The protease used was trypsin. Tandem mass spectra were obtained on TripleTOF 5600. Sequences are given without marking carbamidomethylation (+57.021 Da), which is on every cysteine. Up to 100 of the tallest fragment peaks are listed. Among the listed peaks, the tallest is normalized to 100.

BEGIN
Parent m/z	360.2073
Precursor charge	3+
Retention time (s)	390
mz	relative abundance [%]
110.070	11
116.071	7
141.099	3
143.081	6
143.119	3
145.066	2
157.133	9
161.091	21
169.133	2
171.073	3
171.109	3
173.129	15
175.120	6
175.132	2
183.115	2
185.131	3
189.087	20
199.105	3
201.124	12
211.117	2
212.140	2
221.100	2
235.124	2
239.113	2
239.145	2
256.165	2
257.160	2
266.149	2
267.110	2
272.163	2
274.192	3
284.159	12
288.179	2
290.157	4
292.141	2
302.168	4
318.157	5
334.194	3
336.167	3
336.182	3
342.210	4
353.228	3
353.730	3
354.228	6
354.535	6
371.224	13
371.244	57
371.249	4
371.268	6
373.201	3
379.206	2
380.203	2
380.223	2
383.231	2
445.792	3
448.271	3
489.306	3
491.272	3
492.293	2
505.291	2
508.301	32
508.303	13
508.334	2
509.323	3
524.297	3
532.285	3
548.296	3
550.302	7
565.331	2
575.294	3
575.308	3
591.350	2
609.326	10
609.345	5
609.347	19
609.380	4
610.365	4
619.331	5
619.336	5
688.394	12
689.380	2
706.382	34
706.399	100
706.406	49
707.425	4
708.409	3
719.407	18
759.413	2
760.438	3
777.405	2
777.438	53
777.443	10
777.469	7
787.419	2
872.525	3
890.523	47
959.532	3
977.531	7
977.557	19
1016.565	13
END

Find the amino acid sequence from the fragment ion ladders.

Precursor (3+) at m/z 360.2073: neutral mass 1077.600 Da.

We read the y series from the C-terminus, starting from water plus a proton (19.018):
y1 175.120: +156.102 = R
y2 274.192: +99.072 = V
y3 371.244: +97.052 = P
y4 508.301: +137.057 = H
y5 609.347: +101.046 = T
y6 706.399: +97.052 = P
y7 777.438: +71.039 = A
y8 890.523: +113.085 = L/I
y9 977.557: +87.034 = S
Remainder from the last y ion to MH+: 101.05 = T

b series from the N-terminal end, starting value H+ (1.007):
b2 189.087: +188.080 = maybe G + M, or S + T; order not shown
b3 302.168: +113.081 = L/I

Peptide: TSLAPTHPVR | calculated mass: 1077.593 Da. The steps do not tell L from I, so the letters chosen there are not shown by the ladders.

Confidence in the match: confident, 99%
Explained peaks:
m/z 110.070: imm H
m/z 157.133: internal-LA-CO
m/z 161.091: a2
m/z 173.129: internal-SL-CO
m/z 175.120: y1
m/z 183.115: internal-SL-H2O
m/z 185.131: internal-LA
m/z 189.087: b2
m/z 201.124: internal-SL
m/z 239.113: internal-TH
m/z 257.160: y2-NH3
m/z 272.163: internal-SLA
m/z 274.192: y2
m/z 284.159: b3-H2O
m/z 302.168: b3
m/z 318.157: internal-PTH-H2O
m/z 336.167: internal-PTH
m/z 353.228: y3-H2O
m/z 354.535: precursor-NH3+++
m/z 371.244: y3
m/z 383.231: internal-LAPT
m/z 491.272: y4-NH3
m/z 508.301: y4
m/z 532.285: internal-PTHPV
m/z 609.347: y5
m/z 688.394: y6-H2O
m/z 689.380: y6-NH3
m/z 706.399: y6
m/z 777.438: y7
m/z 787.419: b8-H2O
m/z 890.523: y8
m/z 977.557: y9